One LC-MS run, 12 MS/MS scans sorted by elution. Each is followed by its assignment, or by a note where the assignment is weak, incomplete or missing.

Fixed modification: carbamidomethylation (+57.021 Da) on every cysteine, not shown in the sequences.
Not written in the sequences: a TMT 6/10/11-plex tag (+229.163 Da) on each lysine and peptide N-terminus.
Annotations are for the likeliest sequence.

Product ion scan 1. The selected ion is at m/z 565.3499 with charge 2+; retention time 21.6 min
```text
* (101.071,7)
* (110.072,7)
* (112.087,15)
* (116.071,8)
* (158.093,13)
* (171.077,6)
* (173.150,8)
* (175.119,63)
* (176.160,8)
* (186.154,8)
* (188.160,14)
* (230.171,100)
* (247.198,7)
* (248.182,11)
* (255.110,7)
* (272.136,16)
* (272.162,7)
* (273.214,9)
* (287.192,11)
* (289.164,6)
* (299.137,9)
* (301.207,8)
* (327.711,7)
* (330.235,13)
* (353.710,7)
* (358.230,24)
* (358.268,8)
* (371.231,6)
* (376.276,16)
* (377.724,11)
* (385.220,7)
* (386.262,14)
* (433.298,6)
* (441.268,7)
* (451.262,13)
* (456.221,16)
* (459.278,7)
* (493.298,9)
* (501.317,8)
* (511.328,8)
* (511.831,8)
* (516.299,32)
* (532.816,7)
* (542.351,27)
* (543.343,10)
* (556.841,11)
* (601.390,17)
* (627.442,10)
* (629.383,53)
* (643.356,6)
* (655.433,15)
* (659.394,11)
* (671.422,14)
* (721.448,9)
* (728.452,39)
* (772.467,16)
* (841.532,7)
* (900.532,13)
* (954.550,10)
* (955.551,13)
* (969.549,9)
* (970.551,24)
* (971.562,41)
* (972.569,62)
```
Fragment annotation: Q immonium = 101.071; R-17 immonium = 112.087; y1-17 = 158.093; y1 = 175.119; cleaved tag = 230.171; y2-17 = 272.136; int TGI = 272.162; y2 = 289.164; a1 = 330.235; b1 = 358.230; int TGIV = 371.231; y3-17 = 385.220; b2-18 = 441.268; b2 = 459.278; y4 = 501.317; b3 = 516.299; parent-17^2 = 556.841; a4 = 601.390; b4 = 629.383; y6 = 671.422; b5 = 728.452; y7 = 772.467; b6 = 841.532
Interpretation: QTGIVLNR (prob. 99%)
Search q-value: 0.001 | Protein: Splicing factor 3B subunit 2 (SF3B2, Q13435)

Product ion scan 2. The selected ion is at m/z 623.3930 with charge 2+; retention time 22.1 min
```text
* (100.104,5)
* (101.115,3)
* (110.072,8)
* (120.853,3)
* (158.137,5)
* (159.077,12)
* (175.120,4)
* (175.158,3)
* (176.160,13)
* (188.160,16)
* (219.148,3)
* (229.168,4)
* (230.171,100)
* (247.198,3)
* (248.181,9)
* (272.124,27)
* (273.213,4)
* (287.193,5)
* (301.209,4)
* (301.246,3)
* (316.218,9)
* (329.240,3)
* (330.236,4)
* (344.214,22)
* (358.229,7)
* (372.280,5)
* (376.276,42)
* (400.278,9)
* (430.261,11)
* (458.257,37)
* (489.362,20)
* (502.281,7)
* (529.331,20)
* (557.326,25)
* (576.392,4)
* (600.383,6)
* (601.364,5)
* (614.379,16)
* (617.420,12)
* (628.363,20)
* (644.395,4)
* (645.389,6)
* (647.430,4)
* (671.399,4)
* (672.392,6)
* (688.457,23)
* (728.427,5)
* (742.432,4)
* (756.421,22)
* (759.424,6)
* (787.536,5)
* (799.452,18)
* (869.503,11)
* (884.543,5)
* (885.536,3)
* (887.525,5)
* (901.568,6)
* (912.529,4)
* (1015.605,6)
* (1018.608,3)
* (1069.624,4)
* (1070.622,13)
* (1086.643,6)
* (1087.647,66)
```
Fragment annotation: cleaved tag = 230.171; a1 = 316.218; b1 = 344.214; y1 = 376.276; a2 = 430.261; b2 = 458.257; y2 = 489.362; a3 = 529.331; b3 = 557.326; parent-17^2 = 614.379; y3 = 617.420; b4 = 628.363; y4 = 688.457; a5 = 728.427; b5 = 756.421; b6 = 869.503; y6-17 = 884.543; y6 = 901.568
Interpretation: NNVAQLK via the M+1 peak (prob. 99%)
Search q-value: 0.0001 | Protein: Titin (TTN, Q8WZ42)

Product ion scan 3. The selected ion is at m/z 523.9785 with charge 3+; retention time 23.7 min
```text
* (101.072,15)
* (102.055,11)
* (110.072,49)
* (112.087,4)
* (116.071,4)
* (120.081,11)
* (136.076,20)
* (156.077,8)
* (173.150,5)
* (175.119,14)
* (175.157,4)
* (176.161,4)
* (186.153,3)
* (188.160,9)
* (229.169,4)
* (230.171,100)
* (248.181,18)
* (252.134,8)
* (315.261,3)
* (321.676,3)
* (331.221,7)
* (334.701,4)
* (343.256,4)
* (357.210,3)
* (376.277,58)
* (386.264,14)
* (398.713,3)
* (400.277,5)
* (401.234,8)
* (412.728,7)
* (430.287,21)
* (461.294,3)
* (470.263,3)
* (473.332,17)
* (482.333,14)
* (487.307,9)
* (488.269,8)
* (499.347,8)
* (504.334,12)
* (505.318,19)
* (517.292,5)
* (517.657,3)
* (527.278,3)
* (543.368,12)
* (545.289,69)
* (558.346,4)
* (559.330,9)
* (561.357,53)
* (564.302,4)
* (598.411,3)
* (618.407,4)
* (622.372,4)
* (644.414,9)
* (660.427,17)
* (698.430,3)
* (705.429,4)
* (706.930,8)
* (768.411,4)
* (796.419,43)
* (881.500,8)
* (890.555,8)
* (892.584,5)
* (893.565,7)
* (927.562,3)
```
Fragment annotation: Q immonium = 101.072; cleaved tag = 230.171; int GPP = 252.134; y1 = 376.277; b2 = 401.234; b3-18 = 470.263; y2-17 = 487.307; b3 = 488.269; y2 = 504.334; a4 = 517.292; b4-18 = 527.278; b4 = 545.289; y3 = 561.357; y4 = 660.427; b7 = 796.419
Interpretation: GNSGPPGIVGQK via the M+1 peak (prob. 99%)
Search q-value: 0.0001 | Protein: Collagen alpha-3(VI) chain (COL6A3, P12111)

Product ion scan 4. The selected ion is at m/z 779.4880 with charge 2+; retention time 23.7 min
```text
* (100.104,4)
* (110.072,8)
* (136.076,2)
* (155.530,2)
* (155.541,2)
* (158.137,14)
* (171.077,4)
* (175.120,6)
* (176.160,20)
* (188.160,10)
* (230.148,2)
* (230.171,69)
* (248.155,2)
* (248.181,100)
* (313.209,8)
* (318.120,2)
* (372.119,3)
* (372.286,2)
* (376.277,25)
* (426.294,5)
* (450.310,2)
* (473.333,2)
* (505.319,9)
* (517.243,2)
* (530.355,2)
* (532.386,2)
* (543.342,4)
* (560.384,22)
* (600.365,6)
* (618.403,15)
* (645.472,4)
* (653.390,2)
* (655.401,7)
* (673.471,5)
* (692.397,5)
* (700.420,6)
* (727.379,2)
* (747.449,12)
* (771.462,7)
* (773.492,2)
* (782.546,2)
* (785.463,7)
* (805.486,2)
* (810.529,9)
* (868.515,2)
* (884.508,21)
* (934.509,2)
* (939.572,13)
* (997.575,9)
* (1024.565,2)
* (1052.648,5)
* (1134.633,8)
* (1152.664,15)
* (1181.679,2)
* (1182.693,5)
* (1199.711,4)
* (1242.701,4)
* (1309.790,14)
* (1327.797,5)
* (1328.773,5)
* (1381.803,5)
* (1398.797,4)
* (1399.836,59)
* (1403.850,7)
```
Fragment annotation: cleaved tag = 230.171; y1 = 376.277; y2 = 505.319; y3 = 618.403; b4 = 700.420; b5 = 771.462; b6 = 868.515; b7 = 939.572; b8 = 1052.648; b9 = 1181.679
Interpretation: SRQVAPAIEK via the M+1 peak (prob. 65%); else anything else (prob. 35%)

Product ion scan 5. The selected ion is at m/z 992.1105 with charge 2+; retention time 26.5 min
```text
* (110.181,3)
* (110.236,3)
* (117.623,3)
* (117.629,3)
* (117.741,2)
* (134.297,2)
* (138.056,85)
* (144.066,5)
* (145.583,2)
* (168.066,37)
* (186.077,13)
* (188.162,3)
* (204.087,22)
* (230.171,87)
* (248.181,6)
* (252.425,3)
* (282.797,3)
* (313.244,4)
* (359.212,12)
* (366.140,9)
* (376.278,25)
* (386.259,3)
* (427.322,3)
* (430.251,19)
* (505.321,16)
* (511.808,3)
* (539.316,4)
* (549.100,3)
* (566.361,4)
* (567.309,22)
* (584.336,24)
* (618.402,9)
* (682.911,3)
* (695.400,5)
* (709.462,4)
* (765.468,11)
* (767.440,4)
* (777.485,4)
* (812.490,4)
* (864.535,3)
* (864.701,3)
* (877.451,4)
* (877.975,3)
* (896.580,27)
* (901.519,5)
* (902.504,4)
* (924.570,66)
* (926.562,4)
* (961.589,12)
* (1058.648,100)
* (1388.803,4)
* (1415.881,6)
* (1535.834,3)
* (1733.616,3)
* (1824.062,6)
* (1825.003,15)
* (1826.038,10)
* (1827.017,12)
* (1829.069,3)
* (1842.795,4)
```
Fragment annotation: cleaved tag = 230.171; b1 = 359.212; y1 = 376.278; b2 = 430.251; y2 = 505.321; a3 = 539.316; int AHK = 566.361; b3 = 567.309; y3 = 618.402; b8^2 = 682.911; y4 = 765.468; y10^2 = 812.490; y5 = 864.535; b4 = 924.570; y6 = 961.589; y7 = 1058.648; y8 = 1415.881
Interpretation: EAHKPPVFIEK via the M+1 peak (prob. 99%)
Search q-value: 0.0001 | Protein: Palladin (PALLD, Q8WX93)

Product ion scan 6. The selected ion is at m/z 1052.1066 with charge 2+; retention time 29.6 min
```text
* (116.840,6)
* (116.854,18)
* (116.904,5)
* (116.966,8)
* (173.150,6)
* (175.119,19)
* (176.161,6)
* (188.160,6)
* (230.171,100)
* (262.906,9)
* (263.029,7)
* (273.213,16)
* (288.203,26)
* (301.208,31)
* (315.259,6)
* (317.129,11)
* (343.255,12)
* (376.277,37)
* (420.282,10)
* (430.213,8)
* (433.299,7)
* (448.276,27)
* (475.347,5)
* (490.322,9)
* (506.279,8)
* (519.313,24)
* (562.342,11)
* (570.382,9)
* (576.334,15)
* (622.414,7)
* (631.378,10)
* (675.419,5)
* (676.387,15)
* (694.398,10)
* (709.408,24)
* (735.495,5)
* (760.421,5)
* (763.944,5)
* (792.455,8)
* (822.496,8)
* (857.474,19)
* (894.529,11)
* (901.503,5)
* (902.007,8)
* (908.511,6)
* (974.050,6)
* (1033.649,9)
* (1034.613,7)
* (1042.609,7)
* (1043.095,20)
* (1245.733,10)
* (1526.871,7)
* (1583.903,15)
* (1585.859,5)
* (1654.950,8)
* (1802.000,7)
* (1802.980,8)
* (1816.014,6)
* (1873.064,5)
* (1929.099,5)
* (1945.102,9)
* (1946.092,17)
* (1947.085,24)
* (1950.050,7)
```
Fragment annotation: y1 = 175.119; cleaved tag = 230.171; a1 = 273.213; y2 = 288.203; b1 = 301.208; a2 = 420.282; b2 = 448.276; b3 = 519.313; b4 = 576.334; y5 = 631.378; b6 = 760.421; y11^2 = 763.944; y12^2 = 792.455; y7 = 857.474; y14^2 = 901.503; y14^2+i = 902.007; parent-18^2 = 1042.609; parent-17^2 = 1043.095; b8 = 1245.733; y11 = 1526.871; y12 = 1583.903; y13 = 1654.950; y14 = 1802.000
Interpretation: AFAGPSQKPETIELR via the M+1 peak (prob. 99%)
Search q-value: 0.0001 | Protein: Thrombospondin-4 (THBS4, P35443)

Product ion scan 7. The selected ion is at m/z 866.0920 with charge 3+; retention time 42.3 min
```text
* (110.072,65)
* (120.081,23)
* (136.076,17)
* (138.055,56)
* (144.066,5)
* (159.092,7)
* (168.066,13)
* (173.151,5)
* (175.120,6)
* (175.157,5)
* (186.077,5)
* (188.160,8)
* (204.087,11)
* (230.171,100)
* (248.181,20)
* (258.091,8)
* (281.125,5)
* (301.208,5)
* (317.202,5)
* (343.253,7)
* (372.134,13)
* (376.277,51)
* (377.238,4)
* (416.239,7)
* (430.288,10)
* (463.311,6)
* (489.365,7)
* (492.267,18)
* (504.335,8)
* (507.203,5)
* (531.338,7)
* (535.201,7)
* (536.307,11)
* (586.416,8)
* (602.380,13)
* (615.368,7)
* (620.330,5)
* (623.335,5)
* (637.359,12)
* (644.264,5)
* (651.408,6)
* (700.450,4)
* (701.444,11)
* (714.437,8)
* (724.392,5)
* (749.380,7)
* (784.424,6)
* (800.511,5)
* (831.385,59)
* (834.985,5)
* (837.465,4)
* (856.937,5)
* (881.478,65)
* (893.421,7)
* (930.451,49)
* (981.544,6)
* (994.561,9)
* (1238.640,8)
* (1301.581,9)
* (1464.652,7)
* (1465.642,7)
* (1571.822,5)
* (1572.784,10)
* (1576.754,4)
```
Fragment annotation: H immonium = 110.072; F immonium = 120.081; Y immonium = 136.076; W immonium = 159.092; cleaved tag = 230.171; int PC = 258.091; int PCN = 372.134; y1 = 376.277; b2 = 416.239; int PCNY = 535.201; y2 = 536.307; y3-17 = 620.330; y3 = 637.359; y4 = 784.424; b5 = 831.385; y5 = 881.478; b6 = 930.451; y6 = 994.561; b9 = 1301.581; b10 = 1464.652
Interpretation: GEWNDVPCNYHLPFTCK via the M+1 peak (prob. 99%)
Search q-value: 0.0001 | Protein: Aggrecan core protein (ACAN, P16112)

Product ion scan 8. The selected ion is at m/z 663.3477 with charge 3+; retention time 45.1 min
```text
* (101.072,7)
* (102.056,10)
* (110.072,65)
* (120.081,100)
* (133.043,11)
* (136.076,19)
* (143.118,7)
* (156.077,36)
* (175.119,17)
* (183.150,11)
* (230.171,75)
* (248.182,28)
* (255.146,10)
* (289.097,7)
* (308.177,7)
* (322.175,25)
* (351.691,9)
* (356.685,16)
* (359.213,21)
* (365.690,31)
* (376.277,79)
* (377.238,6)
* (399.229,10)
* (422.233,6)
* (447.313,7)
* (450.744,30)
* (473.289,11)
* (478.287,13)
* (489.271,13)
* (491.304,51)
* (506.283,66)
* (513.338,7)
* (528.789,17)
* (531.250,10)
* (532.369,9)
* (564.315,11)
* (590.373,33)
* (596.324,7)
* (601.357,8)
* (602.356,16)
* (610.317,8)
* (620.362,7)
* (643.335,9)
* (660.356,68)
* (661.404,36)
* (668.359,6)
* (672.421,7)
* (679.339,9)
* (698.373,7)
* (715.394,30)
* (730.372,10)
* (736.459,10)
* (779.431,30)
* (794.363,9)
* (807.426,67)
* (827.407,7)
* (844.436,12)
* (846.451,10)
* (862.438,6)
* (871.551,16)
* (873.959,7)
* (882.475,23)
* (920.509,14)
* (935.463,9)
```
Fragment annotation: E immonium = 102.056; H immonium = 110.072; F immonium = 120.081; C(cam) immonium = 133.043; Y immonium = 136.076; y1 = 156.077; cleaved tag = 230.171; y2 = 255.146; int AGC = 289.097; b3^2 = 322.175; b4-18^2 = 356.685; b4^2 = 365.690; b1 = 377.238; b5^2 = 422.233; b6^2 = 450.744; a2 = 478.287; b2 = 506.283; b8^2 = 528.789; b9^2 = 610.317; b4 = 730.372; b6-18 = 882.475
Interpretation: FEHSLGVGYLAGCLVH (prob. 99%)
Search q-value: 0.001 | Protein: Deoxynucleoside triphosphate triphosphohydrolase SAMHD1 (SAMHD1, Q9Y3Z3)

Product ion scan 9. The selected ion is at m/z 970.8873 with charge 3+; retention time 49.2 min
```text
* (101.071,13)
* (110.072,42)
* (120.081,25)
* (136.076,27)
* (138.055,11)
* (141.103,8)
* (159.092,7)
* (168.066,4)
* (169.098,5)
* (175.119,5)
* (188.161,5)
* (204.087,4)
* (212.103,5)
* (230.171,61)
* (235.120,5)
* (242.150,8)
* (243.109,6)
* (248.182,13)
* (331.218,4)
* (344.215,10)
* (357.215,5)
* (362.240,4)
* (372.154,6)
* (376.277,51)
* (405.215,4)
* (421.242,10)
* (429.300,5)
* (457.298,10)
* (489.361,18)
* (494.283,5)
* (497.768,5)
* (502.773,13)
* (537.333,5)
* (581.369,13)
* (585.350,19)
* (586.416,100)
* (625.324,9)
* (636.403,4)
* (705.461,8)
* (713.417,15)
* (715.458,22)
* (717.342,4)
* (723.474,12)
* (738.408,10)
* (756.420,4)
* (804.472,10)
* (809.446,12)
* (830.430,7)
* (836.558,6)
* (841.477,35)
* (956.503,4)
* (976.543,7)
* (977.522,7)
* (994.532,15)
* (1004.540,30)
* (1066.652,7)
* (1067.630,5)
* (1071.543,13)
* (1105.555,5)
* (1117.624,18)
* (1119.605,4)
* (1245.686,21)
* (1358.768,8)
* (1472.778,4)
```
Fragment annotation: Q immonium = 101.071; H immonium = 110.072; Y immonium = 136.076; cleaved tag = 230.171; int HP = 235.120; int LQ = 242.150; int NQ = 243.109; b1 = 344.215; y4^2 = 362.240; int NQE = 372.154; y1 = 376.277; int QYL = 405.215; a2 = 429.300; b2 = 457.298; y2 = 489.361; y8-18^2 = 581.369; y3 = 586.416; y4-18 = 705.461; b4 = 713.417; y4 = 723.474; y5 = 836.558; b5 = 841.477; a6 = 976.543; b6 = 1004.540; y7 = 1066.652; b7 = 1117.624; b8 = 1245.686; b9 = 1358.768
Interpretation: NLQQQYLQINQEITELHPLK via the M+2 peak (prob. 98%)
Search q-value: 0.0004 | Protein: Golgin subfamily B member 1 (GOLGB1, Q14789)

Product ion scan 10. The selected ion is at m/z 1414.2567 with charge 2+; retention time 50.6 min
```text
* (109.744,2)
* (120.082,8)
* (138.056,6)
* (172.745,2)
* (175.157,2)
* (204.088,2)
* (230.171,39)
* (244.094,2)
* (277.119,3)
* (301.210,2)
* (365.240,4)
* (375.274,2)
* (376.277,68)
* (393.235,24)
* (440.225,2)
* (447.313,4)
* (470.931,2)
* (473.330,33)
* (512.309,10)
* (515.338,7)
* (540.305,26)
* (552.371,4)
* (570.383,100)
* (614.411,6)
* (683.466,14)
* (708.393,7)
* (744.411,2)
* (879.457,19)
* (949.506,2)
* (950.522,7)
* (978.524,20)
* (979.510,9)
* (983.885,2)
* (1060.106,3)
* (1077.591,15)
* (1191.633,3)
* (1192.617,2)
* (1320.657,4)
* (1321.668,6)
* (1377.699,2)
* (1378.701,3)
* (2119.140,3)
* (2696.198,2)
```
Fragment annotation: F immonium = 120.082; cleaved tag = 230.171; int NE = 244.094; int FE = 277.119; a1 = 365.240; y1 = 376.277; b1 = 393.235; y2 = 473.330; a2 = 512.309; b2 = 540.305; y3-18 = 552.371; y3 = 570.383; y4 = 683.466; b4 = 708.393; y11-18^2 = 744.411; b6 = 879.457; b7 = 978.524; b8 = 1077.591; b9 = 1191.633; b11 = 1377.699; b11+i = 1378.701
Interpretation: YFPAGNVVNEGFFEENVLPPK via the M+2 peak (prob. 90%); else YFPAGNVVN[Deamidated]EGFFEENVLPPK via the M+1 peak (prob. 5%)
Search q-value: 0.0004 | Protein: Golgi-associated plant pathogenesis-related protein 1 (GLIPR2, Q9H4G4)

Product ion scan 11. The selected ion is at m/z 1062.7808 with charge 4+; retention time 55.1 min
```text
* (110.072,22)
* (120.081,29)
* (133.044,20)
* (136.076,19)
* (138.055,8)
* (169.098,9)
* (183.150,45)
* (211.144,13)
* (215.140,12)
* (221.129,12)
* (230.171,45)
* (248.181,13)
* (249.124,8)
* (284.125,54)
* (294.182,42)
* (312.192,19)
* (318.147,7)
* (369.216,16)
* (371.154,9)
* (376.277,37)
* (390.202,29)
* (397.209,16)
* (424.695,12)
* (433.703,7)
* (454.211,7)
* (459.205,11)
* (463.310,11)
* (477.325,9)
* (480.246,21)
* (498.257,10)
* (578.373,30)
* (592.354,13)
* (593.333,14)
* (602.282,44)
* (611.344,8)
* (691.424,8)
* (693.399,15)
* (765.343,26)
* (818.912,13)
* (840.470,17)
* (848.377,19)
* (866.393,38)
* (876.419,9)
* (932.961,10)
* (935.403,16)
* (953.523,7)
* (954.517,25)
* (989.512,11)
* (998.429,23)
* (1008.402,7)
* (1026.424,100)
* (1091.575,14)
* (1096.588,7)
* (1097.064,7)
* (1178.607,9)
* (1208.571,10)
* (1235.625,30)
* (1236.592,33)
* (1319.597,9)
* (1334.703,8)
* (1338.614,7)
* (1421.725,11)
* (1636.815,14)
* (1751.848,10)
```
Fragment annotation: H immonium = 110.072; F immonium = 120.081; C(cam) immonium = 133.044; Y immonium = 136.076; int PA = 169.098; int PI-28 = 183.150; int PI = 211.144; int IT = 215.140; int TF-28 = 221.129; cleaved tag = 230.171; int TF = 249.124; int PAD = 284.125; int PIT-18 = 294.182; int PIT = 312.192; y1 = 376.277; b1 = 390.202; int PADI = 397.209; y2 = 477.325; y12^3 = 498.257; y3 = 578.373; b3 = 602.282; int PADITI = 611.344; y4 = 693.399; b4 = 765.343; y14^2 = 818.912; y5 = 840.470; b5-18 = 848.377; b5 = 866.393; y15^2 = 876.419; y16^2 = 932.961; y6 = 954.517; y17^2 = 989.512; a6 = 998.429; b6 = 1026.424; y7 = 1091.575; y8 = 1178.607; y9 = 1235.625; b9-18 = 1319.597; y10 = 1334.703; y11 = 1421.725; y14 = 1636.815; y15 = 1751.848
Interpretation: CPDYTCPITFSSPADITILLDGSASVGSHNFDTTK via the M+2 peak (prob. 99%)
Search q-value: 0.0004 | Protein: Collagen alpha-1(VI) chain (COL6A1, P12109)

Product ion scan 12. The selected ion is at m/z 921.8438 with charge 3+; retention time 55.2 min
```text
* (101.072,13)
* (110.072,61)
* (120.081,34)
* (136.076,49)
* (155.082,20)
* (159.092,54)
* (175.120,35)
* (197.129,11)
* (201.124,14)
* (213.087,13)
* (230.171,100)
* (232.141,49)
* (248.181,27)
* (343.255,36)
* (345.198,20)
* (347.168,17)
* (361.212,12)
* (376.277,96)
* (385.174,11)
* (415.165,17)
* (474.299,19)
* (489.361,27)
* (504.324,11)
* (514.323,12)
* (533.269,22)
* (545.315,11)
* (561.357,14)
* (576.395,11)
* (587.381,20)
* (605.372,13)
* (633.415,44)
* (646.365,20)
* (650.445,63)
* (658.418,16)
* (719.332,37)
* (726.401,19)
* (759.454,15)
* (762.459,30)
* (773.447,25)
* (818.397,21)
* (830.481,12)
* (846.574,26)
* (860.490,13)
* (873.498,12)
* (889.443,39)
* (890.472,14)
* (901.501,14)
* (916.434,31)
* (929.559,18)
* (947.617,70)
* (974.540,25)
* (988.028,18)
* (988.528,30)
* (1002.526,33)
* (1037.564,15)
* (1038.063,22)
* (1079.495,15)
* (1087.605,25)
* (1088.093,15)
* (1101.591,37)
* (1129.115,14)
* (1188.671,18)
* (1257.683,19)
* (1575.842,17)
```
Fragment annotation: y1 = 175.120; cleaved tag = 230.171; b1 = 343.255; y5 = 533.269; int PPLPVT = 605.372; b4 = 650.445; y7 = 719.332; y8 = 818.397; b6 = 846.574; y9 = 889.443; b7 = 947.617; y10 = 1002.526; y11 = 1101.591; y13 = 1257.683
Interpretation: LPPLPVTP[Oxidation]GMEGAGVVIAVGEGVSDR via the M+1 peak (prob. 65%); else LPPLPVTPGM[Oxidation]EGAGVVIAVGEGVSDR via the M+1 peak (prob. 20%)
Protein: Synaptic vesicle membrane protein VAT-1 homolog (VAT1, Q99536)

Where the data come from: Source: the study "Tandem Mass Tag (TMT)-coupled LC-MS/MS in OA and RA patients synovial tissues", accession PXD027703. Source organism: Homo sapiens. Sample conditions: run type: fraction series; material: synovial tissue; mixed groups: rheumatoid arthritis pools and osteoarthritis pools; extract: high pH reversed-phase peptide fraction. Digestion was done with trypsin. Run on Q Exactive, fragmented with HCD.